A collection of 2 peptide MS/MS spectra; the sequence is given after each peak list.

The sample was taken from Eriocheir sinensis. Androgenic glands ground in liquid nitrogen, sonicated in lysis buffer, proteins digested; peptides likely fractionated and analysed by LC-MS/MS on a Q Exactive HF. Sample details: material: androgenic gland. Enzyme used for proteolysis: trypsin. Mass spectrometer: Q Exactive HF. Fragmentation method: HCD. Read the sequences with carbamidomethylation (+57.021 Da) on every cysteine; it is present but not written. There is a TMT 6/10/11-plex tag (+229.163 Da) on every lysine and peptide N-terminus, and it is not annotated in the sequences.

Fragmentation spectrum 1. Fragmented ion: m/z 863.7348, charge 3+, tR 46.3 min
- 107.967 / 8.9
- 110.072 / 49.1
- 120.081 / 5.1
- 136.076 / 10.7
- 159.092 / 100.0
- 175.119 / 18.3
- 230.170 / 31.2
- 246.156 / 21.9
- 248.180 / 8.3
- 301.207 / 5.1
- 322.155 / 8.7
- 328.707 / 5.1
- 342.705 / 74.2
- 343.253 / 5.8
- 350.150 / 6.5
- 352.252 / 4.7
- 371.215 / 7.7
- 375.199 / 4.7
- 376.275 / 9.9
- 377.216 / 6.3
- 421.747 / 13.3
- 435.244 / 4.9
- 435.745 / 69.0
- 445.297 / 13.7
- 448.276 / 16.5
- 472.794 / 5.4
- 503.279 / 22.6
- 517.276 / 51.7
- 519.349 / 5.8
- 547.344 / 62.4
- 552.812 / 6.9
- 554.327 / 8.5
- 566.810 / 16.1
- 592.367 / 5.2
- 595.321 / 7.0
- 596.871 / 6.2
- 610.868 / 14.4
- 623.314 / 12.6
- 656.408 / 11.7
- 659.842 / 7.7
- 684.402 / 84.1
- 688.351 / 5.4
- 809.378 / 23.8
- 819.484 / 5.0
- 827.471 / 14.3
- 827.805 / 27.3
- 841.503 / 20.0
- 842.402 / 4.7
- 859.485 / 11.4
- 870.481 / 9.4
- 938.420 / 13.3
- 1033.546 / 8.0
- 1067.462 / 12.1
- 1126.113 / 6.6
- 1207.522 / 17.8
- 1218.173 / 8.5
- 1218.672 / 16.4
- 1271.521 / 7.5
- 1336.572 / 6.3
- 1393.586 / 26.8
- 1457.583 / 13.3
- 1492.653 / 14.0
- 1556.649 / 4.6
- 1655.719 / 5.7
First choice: AFVHWYVGEGM[Oxidation]EEGEFTEAR
Certainty: 99%
Modified residues: oxidation on M11 | Intensity explained: 76%
Marked peaks:
110.07	imm. H
120.08	imm. F
136.08	imm. Y
159.09	imm. W
175.12	y1
230.17	intact tag
246.16	y2
301.21	b1
322.16	internal-WY-CO
342.71	b4++
350.15	internal-WY
375.20	y3
435.75	b5++
448.28	b2
517.28	b6++
519.35	a3
547.34	b3
566.81	b7++
595.32	b8++
623.31	y5
656.41	a4
659.84	b9++
684.40	b4
688.35	b10++
809.38	y7
842.40	precursor-CH4SO+++
870.48	b5
938.42	y8
1033.55	b6
1067.46	y9
1207.52	y11-CH4SO
1271.52	y11
1336.57	y12-CH4SO
1393.59	y13-CH4SO
1457.58	y13
1492.65	y14-CH4SO
1556.65	y14
1655.72	y15-CH4SO

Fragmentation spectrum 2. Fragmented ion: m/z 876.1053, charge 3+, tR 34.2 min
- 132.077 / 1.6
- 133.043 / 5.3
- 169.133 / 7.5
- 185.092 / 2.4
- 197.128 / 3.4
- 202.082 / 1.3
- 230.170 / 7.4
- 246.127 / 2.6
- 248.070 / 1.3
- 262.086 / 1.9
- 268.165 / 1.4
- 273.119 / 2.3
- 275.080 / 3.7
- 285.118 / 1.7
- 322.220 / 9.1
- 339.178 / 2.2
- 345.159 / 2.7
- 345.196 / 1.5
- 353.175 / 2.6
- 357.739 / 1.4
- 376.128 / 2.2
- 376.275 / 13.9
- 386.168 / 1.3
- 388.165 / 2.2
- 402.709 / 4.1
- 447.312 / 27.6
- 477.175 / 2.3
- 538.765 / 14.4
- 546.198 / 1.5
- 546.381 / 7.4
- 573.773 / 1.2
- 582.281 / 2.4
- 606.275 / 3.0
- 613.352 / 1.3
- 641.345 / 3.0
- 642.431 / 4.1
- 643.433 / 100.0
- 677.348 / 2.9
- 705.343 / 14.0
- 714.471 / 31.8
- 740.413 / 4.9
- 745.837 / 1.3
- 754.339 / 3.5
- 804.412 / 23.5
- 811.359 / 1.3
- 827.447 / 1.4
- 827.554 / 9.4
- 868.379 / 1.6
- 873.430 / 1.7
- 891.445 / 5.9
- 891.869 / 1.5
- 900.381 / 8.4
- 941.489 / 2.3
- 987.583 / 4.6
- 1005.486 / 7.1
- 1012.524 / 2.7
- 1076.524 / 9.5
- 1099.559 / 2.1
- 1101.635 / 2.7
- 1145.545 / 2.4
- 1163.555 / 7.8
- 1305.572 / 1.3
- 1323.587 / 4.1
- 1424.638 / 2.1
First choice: DM[Oxidation]NVVSNASCTTNCLAPVAK
Certainty: 99%
Modified residues: oxidation on M2 | Intensity explained: 85%
Marked peaks:
133.04	imm. C(cam)
169.13	internal-PV-CO
197.13	internal-PV
202.08	internal-SN
230.17	intact tag
248.07	internal-SC
262.09	internal-M[Oxidation]N
268.17	internal-APV
273.12	internal-SNA
275.08	internal-NC
322.22	y4++
345.16	internal-CLA
345.20	b1
357.74	y5++
376.13	internal-TNC
376.28	y1
388.17	internal-NCL
447.31	y2
477.18	internal-CTTN
546.38	y3
606.28	b3
641.35	b4-CH4SO
643.43	y4
677.35	a4
705.34	b4
714.47	y5
740.41	b5-CH4SO
804.41	b5
827.45	b6-CH4SO
827.55	y6
873.43	b6-H2O
891.45	b6
941.49	b7-CH4SO
987.58	y7
1005.49	b7
1012.52	b8-CH4SO
1076.52	b8
1099.56	b9-CH4SO
1101.64	y8
1145.55	b9-H2O
1163.56	b9
1305.57	b10-H2O
1323.59	b10
1424.64	b11